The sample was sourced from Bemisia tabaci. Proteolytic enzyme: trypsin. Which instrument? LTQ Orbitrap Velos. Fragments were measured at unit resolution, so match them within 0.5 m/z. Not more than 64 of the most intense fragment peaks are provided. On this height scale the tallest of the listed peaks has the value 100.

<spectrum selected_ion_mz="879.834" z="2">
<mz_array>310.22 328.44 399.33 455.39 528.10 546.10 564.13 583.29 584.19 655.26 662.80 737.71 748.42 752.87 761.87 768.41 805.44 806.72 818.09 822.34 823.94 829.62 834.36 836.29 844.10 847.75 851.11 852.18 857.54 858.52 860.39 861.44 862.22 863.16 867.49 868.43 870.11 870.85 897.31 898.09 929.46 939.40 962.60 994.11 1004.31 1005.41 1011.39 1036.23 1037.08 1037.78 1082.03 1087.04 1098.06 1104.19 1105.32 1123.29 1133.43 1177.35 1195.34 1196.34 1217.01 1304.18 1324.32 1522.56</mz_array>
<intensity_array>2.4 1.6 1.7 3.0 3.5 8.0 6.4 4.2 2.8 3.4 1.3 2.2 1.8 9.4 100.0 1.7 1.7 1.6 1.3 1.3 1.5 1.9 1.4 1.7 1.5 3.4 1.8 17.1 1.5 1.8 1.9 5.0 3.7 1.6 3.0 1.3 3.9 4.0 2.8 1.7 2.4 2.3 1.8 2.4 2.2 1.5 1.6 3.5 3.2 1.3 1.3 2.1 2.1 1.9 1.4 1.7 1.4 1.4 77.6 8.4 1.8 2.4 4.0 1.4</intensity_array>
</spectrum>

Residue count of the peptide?
Number of residues: 15.

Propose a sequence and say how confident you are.
SC(mmts)PTEPSNELAEC(mmts)MR
Match confidence: very high, 99%
Other possibilities: none found

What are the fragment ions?
655.26 y5 | 897.31 y7 | 1195.34 y10 | 1324.32 y11 | 761.87 y13^2+ | 564.13 b5 | 752.87 y13-H2O^2+ | 546.10 b5-H2O | 870.85 precursor-H2O^2+ | 1196.34 y10 isotope

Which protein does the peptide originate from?
Carboxylic ester hydrolase (BEMITA_LOCUS12924, A0A9P0AJY5), residues 282 to 296 (not unique: other genes encoding it, 1).

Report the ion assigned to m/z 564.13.
At m/z 564.13 the ion is b5, which denotes the first 5 residues (SCPTE), charge 1+.

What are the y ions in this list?
y5, y7, y10, y11 and y13.

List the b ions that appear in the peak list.
b5.